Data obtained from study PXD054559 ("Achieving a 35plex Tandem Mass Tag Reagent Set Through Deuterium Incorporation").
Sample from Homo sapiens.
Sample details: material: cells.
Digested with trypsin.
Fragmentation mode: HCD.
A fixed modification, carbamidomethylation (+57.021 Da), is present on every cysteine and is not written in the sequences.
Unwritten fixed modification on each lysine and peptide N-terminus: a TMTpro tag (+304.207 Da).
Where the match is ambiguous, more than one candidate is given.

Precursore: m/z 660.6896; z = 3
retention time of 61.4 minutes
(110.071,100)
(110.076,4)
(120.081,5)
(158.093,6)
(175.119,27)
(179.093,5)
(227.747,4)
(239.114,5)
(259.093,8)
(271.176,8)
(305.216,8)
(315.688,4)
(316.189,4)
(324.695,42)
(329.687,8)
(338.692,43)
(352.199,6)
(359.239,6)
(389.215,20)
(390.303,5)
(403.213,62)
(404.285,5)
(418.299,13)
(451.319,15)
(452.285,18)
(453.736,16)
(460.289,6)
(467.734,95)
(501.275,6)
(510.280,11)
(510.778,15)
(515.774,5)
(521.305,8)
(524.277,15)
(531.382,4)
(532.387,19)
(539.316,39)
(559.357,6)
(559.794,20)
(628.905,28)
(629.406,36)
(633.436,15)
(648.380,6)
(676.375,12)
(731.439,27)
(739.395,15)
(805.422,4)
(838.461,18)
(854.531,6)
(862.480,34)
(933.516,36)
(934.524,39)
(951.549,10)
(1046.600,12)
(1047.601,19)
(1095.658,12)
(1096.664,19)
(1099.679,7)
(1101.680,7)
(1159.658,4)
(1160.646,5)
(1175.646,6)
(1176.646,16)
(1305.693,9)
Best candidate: FSHEEIAMATVTALR (0.99)
Modifications: only the fixed ones; Calculated monoisotopic mass: 1979.0471 Da; Error: -0.1 ppm; Share of listed intensity explained: 60%; Protein: Fructose-bisphosphate aldolase A (ALDOA, P04075); Taxon: Homo sapiens; Order not fixed by the main ion series: A9-T10, A13-L14
Assigned peaks:
- 110.071: immonium H
- 120.081: immonium F
- 158.093: y1-NH3
- 175.119: y1
- 259.093: internal EE
- 271.176: y2-NH3
- 305.216: whole tag
- 329.687: b3-H2O++
- 338.692: b3++
- 359.239: y3
- 403.213: b4++
- 452.285: b1
- 460.289: y4
- 467.734: b5++
- 521.305: b2-H2O
- 524.277: b6++
- 539.316: b2
- 559.357: y5
- 559.794: b7++
- 648.380: a3
- 676.375: b3
- 731.439: y7
- 805.422: b4
- 862.480: y8
- 933.516: y9
- 934.524: y9 iso1
- 1046.600: y10
- 1175.646: y11